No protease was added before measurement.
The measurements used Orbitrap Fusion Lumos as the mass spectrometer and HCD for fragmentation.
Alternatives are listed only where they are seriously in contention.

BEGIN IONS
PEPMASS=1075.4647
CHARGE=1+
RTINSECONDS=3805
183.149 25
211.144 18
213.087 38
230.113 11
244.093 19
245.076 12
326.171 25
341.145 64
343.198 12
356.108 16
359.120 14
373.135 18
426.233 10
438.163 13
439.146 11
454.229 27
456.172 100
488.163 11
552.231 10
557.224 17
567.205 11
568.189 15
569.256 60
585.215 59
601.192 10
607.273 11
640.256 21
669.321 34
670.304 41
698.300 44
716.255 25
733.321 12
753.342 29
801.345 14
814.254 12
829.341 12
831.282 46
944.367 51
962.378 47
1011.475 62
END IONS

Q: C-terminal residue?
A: Leucine or isoleucine [L/I].

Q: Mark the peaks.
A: 962.378 (y8); 211.144 (b2 +LP); 326.171 (b3 +D); 454.229 (b4 +Q); 569.256 (b5 +D); 698.300 (b6 +E); 829.341 (b7 +M); 944.367 (b8 +D); 552.231 (b5-NH3); 183.149 (a2); 426.233 (a4); 670.304 (a6); 801.345 (a7); 341.145 (int PDQ); 359.120 (int DQD); 373.135 (int QDE); 456.172 (int PDQD); 488.163 (int DQDE); 585.215 (int PDQDE); 716.255 (int PDQDEM)

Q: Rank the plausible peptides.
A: LPDQDEMDL (99%)